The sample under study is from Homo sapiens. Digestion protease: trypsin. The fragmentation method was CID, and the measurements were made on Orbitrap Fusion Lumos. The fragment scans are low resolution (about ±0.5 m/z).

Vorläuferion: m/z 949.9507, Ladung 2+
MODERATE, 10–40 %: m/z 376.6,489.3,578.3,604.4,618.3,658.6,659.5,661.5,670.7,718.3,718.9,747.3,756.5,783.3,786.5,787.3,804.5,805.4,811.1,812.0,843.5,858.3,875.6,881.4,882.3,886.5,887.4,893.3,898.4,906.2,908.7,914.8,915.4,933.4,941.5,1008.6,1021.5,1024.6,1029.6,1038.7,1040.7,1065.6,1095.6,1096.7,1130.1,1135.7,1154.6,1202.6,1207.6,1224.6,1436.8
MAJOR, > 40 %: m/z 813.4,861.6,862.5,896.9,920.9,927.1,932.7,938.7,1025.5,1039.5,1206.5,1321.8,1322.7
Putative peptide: NYGENPEAYNEELK[TMT6plex] (very strong)
Mods: a TMT 6/10/11-plex tag on K14
Share of listed intensity explained: 19%
Precursor neutral mass: 1897.887 Da
Fragment assignments: 489.3 [y2], 578.3 [b5], 661.5 [y9^2+], 787.3 [b7-NH3], 804.5 [b7], 805.4 [b7 iso1], 861.6 [y5], 1021.5 [b9-NH3], 1024.6 [y6], 1095.6 [y7], 1224.6 [y8], 1321.8 [y9]